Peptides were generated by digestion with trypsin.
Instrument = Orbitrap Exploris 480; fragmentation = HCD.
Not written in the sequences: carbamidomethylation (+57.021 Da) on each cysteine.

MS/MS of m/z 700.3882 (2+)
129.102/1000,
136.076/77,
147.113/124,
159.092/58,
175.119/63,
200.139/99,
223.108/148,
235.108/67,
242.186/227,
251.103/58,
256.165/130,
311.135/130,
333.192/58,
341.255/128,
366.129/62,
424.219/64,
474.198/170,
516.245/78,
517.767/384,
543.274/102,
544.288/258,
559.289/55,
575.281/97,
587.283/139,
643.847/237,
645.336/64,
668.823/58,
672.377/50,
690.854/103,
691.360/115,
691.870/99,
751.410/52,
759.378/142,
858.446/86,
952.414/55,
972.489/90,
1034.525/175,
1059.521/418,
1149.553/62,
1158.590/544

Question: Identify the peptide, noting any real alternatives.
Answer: IKVSNVNTPNWK (confident, 99%)

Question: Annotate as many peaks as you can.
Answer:
- 147.113: y1
- 333.192: y2
- 544.288: y4
- 645.336: y5
- 759.378: y6
- 858.446: y7
- 972.489: y8
- 1059.521: y9
- 1158.590: y10
- 643.847: y11 2+
- 242.186: b2
- 341.255: b3
- 129.102: y1-H2O
- 691.870: precursor-NH3 2+
- 159.092: W immonium
Further peaks fit a co-eluting peptide: SYDPADYKIGDR (2+, m/z 700.33): y1 175.119, b2 251.103, b3 366.129, y6 751.410, y9 1034.525, y10 1149.553